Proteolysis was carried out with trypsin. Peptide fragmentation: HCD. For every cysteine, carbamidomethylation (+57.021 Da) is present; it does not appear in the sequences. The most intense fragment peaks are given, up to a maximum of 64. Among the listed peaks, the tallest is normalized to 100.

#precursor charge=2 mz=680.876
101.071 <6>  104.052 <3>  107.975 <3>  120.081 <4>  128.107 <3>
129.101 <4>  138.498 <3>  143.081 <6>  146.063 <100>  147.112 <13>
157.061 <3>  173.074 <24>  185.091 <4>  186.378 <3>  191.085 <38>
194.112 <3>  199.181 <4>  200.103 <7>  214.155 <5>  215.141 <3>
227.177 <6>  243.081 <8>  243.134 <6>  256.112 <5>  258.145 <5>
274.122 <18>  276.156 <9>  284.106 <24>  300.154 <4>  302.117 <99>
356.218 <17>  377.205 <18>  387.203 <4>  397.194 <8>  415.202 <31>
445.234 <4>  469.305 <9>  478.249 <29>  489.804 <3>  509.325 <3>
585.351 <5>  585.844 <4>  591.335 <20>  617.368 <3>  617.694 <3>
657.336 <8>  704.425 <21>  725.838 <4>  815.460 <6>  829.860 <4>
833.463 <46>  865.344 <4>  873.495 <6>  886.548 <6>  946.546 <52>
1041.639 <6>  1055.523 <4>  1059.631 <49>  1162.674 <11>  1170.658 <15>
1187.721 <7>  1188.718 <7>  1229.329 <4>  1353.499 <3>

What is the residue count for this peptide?
Peptide length = 11 residues.

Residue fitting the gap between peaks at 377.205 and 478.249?
The gap equals 101.044 and corresponds to threonine (T), which has a residue mass of 101.048.

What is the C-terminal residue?
Lysine [K].

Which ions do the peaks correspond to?
101.071 is immonium Q; 104.052 is immonium M; 129.101 is y1-H2O; 146.063 is a1; 147.112 is y1; 199.181 is int LL-CO; 215.141 is int IT; 227.177 is int LL; 243.134 is int LE; 258.145 is y2-H2O; 274.122 is a2; 276.156 is y2; 284.106 is b2-H2O; 302.117 is b2; 356.218 is int LLE; 377.205 is y3; 387.203 is a3; 397.194 is b3-H2O; 415.202 is b3; 469.305 is int LLEI; 478.249 is y4; 591.335 is y5; 704.425 is y6; 833.463 is y7; 946.546 is y8; 1059.631 is y9; 1170.658 is y10-NH3

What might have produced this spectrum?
{"[+42.0106]-MQLLEIITTEK": "almost certain, 99%"}

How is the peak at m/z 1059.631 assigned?
The signal at m/z 1059.631 is annotated y9: the last 9 residues (LLEIITTEK), charge 1+.